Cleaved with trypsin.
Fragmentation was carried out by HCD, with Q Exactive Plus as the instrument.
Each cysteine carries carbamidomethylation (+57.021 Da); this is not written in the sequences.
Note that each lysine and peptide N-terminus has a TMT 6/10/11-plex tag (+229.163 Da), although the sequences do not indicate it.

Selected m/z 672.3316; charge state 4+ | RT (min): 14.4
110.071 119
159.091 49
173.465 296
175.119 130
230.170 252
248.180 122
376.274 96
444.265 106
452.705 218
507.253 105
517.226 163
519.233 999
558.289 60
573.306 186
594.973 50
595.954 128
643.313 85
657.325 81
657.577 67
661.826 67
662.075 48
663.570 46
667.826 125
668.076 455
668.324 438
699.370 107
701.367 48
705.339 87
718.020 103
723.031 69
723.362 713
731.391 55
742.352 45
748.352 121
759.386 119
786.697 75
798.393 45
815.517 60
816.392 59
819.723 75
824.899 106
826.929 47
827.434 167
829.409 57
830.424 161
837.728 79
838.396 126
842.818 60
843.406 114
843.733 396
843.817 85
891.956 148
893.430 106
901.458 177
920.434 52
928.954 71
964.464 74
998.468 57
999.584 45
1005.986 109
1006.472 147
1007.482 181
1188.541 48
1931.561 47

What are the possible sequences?
- VDEWAAHEKEEGGRDPSCR: confident, 99%

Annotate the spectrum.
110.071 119 imm(H)
159.091 49 imm(W)
173.465 296 ?
175.119 130 y1
230.170 252 tag ion
248.180 122 ?
376.274 96 ?
444.265 106 b2
452.705 218 y8^2
507.253 105 y11^3
517.226 163 y9^2
519.233 999 y4
558.289 60 ?
573.306 186 b3
594.973 50 b11^3
595.954 128 y13^3
643.313 85 y15^3
657.325 81 ?
657.577 67 ?
661.826 67 ?
662.075 48 ?
663.570 46 ?
667.826 125 p-H2O^4
668.076 455 p-NH3^4
668.324 438 p-NH3^4+i
699.370 107 ?
701.367 48 ?
705.339 87 y16^3
718.020 103 ?
723.031 69 ?
723.362 713 b15^3
731.391 55 a4
742.352 45 ?
748.352 121 y17^3
759.386 119 b4
786.697 75 y18^3
798.393 45 ?
815.517 60 ?
816.392 59 y12-NH3^2
819.723 75 ?
824.899 106 y12^2
826.929 47 ?
827.434 167 b10^2
829.409 57 ?
830.424 161 b5
837.728 79 ?
838.396 126 ?
842.818 60 ?
843.406 114 ?
843.733 396 ?
843.817 85 ?
891.956 148 b11^2
893.430 106 y13^2
901.458 177 b6
920.434 52 y14-NH3^2
928.954 71 y14^2
964.464 74 y15^2
998.468 57 ?
999.584 45 ?
1005.986 109 ?
1006.472 147 ?
1007.482 181 ?
1188.541 48 ?
1931.561 47 ?